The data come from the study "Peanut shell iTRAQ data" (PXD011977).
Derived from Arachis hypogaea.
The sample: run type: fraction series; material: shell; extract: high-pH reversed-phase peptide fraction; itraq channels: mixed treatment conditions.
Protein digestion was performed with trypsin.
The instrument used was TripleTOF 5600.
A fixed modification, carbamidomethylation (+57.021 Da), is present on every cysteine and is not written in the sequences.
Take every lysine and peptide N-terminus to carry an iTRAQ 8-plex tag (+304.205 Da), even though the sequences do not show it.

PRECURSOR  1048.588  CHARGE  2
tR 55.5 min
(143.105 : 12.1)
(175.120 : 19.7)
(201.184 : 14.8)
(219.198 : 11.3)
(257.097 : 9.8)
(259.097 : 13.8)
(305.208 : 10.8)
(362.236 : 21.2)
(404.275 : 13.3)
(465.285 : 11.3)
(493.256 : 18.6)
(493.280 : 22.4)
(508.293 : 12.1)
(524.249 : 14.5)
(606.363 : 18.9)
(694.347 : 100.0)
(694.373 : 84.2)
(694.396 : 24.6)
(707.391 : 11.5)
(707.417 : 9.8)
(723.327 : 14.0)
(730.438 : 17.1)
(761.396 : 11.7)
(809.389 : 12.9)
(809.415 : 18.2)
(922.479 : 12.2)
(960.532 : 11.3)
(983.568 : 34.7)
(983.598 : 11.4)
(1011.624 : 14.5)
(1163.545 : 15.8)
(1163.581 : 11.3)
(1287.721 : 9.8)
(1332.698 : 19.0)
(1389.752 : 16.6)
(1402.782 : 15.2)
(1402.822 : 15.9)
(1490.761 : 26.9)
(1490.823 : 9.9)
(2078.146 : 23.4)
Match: GMLTGPVTILN[+0.9840]WSFVR
P(correct): 99%
Modifications: deamidation on N11; Monoisotopic mass: 2095.1443 Da; Backbone bonds with an ion: 10 of 15; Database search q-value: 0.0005; Neutral mass: 2095.161 Da; Residues whose order the peaks leave open: G5-V7, T8-I9, S13-V15
Marked peaks: {"175.120": "y1", "362.236": "b1", "465.285": "a2", "493.280": "b2", "508.293": "y4", "606.363": "b3", "694.373": "y5", "707.417": "b4", "809.389": "y6", "922.479": "y7", "960.532": "b7", "1389.752": "y12", "1402.782": "b11", "1490.823": "y13"}